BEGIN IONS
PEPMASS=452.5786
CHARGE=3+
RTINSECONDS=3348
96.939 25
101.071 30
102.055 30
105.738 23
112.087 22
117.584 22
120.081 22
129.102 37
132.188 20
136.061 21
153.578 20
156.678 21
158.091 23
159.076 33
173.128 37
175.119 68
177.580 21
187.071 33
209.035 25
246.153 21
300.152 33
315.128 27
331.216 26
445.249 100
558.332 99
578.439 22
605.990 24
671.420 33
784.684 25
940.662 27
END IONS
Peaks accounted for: {"175.119": "y1", "246.153": "y2", "445.249": "y4", "558.332": "y5", "671.420": "y6", "187.071": "b2", "300.152": "b3", "158.091": "y1-NH3", "159.076": "a2", "315.128": "int GEQ", "101.071": "imm Q", "102.055": "imm E", "112.087": "imm R-NH3"}
Putative peptide: DAIAGEQIIAQAR
Certainty: 99%
Mods: none
Elemental formula: C57H98N18O20
Calculated monoisotopic mass: 1354.7205 Da
Precursor error: -4.8 ppm
Intensity explained: 57%
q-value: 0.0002
From protein: Uncharacterized protein (NITMOv2_3785, A0A0K2GGW2)
Position in protein: 33-45

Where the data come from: The sample derives from Nitrospira moscoviensis. Recorded for this sample: run type: fraction series; strain: M-1; genome: NZ_CP011801.1; material: cells; medium: NOB mineral salts medium with nitrite; setting: membrane bioreactor, steady state; extract: soluble protein fraction, high pH reversed-phase fractionated; fraction: high pH fraction 2. Enzyme used for proteolysis: trypsin. Acquisition was done on Q Exactive.